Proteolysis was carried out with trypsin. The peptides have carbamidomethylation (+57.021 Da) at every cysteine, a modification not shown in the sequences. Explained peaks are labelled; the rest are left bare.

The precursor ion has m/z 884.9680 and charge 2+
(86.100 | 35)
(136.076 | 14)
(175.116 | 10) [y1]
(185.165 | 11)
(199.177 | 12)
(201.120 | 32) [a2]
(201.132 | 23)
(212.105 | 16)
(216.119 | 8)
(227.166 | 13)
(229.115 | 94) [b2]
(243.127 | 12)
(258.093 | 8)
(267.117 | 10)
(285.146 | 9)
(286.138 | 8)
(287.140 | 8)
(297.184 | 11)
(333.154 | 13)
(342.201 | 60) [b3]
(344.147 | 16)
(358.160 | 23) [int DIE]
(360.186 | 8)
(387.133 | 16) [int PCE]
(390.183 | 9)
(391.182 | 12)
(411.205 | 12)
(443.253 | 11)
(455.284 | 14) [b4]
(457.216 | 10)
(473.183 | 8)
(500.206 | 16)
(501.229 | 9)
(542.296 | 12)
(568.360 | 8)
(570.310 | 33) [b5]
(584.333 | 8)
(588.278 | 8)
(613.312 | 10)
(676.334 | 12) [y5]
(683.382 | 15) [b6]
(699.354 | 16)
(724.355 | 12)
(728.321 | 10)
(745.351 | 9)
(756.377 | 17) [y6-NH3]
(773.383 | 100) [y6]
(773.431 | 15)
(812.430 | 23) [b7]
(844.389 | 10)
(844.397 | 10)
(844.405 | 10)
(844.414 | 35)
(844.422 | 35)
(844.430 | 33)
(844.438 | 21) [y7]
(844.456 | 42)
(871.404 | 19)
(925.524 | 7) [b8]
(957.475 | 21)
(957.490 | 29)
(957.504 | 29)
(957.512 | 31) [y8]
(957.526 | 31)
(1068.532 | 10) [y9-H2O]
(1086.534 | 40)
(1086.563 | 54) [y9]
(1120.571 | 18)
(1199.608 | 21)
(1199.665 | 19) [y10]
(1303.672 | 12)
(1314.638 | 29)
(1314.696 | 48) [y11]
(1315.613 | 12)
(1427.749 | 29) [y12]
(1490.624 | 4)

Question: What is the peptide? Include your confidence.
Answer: DLLLDIEIAPCEIVR
Chance of being right: 0.98

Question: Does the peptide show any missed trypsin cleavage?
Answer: No.

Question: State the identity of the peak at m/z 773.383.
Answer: Identity of m/z 773.383: y6 - the last 6 residues (PCEIVR), charge 1+.

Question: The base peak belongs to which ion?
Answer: m/z 773.383, ion y6, the last 6 residues (PCEIVR), charge 1+.